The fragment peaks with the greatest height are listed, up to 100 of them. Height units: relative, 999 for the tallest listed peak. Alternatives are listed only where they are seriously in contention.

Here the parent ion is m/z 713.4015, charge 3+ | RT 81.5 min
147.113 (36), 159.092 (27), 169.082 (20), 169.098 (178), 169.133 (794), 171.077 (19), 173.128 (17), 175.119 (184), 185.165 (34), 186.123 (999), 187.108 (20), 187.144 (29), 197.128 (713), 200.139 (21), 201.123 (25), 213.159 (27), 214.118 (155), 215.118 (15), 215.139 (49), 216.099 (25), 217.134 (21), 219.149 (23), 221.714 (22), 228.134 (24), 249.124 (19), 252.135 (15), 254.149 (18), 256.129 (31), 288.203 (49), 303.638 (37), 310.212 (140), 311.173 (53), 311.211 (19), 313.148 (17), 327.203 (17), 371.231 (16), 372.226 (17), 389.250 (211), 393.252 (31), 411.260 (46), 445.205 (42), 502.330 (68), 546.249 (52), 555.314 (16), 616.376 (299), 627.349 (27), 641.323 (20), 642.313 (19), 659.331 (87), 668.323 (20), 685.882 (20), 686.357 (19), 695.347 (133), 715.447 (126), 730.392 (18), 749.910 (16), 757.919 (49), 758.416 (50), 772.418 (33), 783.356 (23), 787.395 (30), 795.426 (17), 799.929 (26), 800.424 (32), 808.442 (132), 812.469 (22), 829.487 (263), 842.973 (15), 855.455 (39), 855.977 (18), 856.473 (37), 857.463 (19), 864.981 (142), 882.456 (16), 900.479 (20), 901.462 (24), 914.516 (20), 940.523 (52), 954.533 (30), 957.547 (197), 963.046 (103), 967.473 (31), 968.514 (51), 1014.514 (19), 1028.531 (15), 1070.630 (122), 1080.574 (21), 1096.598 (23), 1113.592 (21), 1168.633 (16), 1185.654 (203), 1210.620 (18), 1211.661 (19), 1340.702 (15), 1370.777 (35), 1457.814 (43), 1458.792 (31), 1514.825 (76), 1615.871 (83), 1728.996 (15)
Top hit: NVPVITGSK[Carbamidomethyl]DLQNVNITLR (very likely)
Mods: carbamidomethylation on K9
Theoretical neutral mass: 2137.1855 Da
Cleavages seen: 17 of 18
Observed mass: 2137.183 Da
Ion assignments: 169.133 -> int(VP-CO), 175.119 -> y1, 185.165 -> int(VI-CO), 186.123 -> a2, 187.144 -> int(IT-CO), 197.128 -> int(VP), 200.139 -> int(NI-CO), 213.159 -> int(VI), 214.118 -> b2, 215.139 -> int(IT), 228.134 -> int(NI), 288.203 -> y2, 310.212 -> int(PVI), 311.173 -> b3, 327.203 -> int(VNI), 371.231 -> int(VITG), 372.226 -> y3-NH3, 389.250 -> y3, 411.260 -> int(PVIT), 445.205 -> int(GSK[Carbamidomethyl]D), 502.330 -> y4, 555.314 -> int(PVITGS), 616.376 -> y5, 685.882 -> y11 2+, 715.447 -> y6, 757.919 -> y13 2+, 758.416 -> y13 2+ 13C, 799.929 -> y14-NH3 2+, 800.424 -> y14-NH3 2+ 13C, 808.442 -> y14 2+, 812.469 -> y7-NH3, 829.487 -> y7, 855.977 -> y15-H2O 2+, 856.473 -> y15-NH3 2+, 864.981 -> y15 2+, 914.516 -> y16 2+, 940.523 -> y8-NH3, 954.533 -> y17-NH3 2+, 957.547 -> y8, 963.046 -> y17 2+, 1070.630 -> y9, 1168.633 -> y10-NH3, 1185.654 -> y10, 1370.777 -> y11, 1457.814 -> y12, 1514.825 -> y13, 1615.871 -> y14

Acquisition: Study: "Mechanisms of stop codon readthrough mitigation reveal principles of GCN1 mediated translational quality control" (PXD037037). Species listed for the study: Caenorhabditis elegans and Homo sapiens. Digestion: trypsin. Mass spectrometer Q Exactive HF, fragmentation HCD.